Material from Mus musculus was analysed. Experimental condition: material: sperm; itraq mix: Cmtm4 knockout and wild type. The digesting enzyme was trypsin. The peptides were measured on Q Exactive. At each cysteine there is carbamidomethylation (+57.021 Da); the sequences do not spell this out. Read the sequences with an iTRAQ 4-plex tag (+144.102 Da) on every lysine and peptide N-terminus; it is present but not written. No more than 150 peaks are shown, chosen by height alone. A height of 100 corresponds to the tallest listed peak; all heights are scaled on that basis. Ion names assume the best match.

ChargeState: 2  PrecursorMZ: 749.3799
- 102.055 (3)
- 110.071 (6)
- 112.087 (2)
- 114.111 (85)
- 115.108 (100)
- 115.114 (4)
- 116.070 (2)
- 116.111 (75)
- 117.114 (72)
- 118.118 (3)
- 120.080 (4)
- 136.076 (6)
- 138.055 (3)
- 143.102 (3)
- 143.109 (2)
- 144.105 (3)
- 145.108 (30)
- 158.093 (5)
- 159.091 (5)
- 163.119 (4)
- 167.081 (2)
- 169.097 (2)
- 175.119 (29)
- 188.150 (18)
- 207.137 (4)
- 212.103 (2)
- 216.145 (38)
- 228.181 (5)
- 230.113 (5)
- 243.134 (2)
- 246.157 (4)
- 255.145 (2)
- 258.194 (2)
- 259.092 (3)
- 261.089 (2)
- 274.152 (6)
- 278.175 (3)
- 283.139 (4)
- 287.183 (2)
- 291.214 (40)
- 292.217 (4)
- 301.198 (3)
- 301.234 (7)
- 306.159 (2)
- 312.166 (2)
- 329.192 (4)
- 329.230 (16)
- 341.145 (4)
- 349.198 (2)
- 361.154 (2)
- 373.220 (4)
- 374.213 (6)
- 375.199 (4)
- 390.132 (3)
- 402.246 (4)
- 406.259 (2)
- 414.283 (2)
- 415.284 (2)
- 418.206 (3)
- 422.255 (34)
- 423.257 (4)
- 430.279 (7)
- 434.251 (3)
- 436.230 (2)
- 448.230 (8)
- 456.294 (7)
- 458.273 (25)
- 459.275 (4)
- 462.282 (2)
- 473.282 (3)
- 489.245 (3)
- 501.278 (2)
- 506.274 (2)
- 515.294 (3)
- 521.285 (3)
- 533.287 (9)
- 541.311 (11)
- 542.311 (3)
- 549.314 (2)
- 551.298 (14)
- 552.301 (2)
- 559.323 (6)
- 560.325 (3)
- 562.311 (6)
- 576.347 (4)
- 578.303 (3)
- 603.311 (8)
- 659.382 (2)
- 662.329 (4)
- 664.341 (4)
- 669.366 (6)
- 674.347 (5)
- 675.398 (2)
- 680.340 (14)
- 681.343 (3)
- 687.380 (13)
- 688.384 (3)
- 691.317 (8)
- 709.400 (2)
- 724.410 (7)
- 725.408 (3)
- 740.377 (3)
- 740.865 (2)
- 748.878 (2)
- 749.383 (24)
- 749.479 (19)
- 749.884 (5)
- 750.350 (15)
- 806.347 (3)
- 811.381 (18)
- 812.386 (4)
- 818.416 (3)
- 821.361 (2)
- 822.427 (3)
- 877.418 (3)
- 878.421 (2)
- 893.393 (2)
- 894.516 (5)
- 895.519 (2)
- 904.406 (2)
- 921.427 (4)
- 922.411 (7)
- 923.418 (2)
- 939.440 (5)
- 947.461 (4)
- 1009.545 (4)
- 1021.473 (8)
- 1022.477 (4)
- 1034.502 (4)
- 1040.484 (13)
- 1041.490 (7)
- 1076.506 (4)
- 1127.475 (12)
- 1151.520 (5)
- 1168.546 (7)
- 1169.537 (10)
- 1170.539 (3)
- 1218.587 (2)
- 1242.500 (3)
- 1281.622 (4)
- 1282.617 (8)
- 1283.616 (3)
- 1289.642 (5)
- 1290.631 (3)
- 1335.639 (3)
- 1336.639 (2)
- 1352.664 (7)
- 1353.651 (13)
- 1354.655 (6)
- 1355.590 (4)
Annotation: 291.214 (y(1)), 422.255 (y(2)), 551.298 (y(3)), 680.340 (y(4)), 811.381 (y(5)), 939.440 (y(6)), 1040.484 (y(7)), 1169.537 (y(8)), 1282.617 (y(9)), 216.145 (b(1)), 329.230 (b(2)), 458.273 (b(3)), 559.323 (b(4)), 687.380 (b(5)), 818.416 (b(6)), 947.461 (b(7)), 1076.506 (b(8)), 533.287 (y(3)-18), 662.329 (y(4)-18), 921.427 (y(6)-18), 922.411 (y(6)-17), 1151.520 (y(8)-18), 541.311 (b(4)-18), 669.366 (b(5)-18), 188.150 (a(1)), 301.234 (a(2)), 430.279 (a(3)), 659.382 (a(5)), 740.377 (p-18^2+), 740.865 (p-17^2+), 749.383 (p^2+), 212.103 (int(TQ-18)), 230.113 (int(TQ)), 243.134 (int(LE)), 259.092 (int(EE)), 261.089 (int(ME)), 361.154 (int(TQM)), 390.132 (int(MEE)), 102.055 (immonium E), 145.108 (tag ion), 114.111 (reporter ion), 115.108 (reporter ion), 115.114 (reporter ion), 116.111 (reporter ion), 117.114 (reporter ion), 118.118 (reporter ion 13C), 292.217 (y(1) 13C), 423.257 (y(2) 13C), 459.275 (b(3) 13C), 542.311 (b(4)-18 13C), 552.301 (y(3) 13C), 560.325 (b(4) 13C), 681.343 (y(4) 13C), 688.384 (b(5) 13C), 749.884 (p^2+ 13C), 812.386 (y(5) 13C), 923.418 (y(6)-17 13C), 1041.490 (y(7) 13C), 1170.539 (y(8) 13C), 1283.616 (y(9) 13C)
Match: ALETQMEEMK
Reliability: 99%
Elemental formula: C57[13C]6H108N14[15N]2O21S2
Mass error: -0.4 ppm
Explained intensity: 67%
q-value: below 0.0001
Species: Mus musculus
Neutral mass: 1496.745 Da